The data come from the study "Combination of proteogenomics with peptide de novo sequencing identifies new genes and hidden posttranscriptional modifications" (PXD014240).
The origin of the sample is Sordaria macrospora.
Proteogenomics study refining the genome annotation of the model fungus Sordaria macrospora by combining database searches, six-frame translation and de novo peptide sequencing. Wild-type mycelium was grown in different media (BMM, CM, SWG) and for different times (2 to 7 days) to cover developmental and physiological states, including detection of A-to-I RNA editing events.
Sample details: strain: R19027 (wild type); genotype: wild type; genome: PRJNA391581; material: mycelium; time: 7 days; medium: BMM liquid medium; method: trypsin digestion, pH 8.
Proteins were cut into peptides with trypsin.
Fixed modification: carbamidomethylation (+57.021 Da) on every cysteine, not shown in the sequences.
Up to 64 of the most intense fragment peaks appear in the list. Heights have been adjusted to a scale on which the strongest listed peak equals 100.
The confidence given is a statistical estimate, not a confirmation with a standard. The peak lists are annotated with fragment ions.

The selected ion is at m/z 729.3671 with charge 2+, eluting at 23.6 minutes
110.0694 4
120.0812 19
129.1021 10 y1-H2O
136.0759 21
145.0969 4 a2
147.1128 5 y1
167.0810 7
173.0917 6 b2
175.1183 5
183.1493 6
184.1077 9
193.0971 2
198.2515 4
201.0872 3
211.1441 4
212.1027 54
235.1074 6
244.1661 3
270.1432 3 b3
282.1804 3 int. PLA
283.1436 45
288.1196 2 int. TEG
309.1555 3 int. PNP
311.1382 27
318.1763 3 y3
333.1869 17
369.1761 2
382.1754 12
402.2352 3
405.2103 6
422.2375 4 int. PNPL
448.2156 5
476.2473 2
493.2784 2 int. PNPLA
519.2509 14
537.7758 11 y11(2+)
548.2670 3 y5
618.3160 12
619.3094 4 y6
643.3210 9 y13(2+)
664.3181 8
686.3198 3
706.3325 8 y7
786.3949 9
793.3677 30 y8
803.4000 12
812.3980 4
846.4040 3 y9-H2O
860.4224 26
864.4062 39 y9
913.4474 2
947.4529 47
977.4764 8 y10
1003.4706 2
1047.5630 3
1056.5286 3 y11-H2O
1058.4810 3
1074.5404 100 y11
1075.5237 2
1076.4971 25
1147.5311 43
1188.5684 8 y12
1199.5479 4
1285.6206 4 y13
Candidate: TAPNPLASSATEGNK
Confidence: confident, 99%
Modified residues: none; Calculated mass: 1456.7158 Da; Explained intensity: 36%; Bonds covered: 11 of 14; Taxon: Sordaria macrospora; Residues whose order the peaks leave open: T1-A2, T11-E12, G13-N14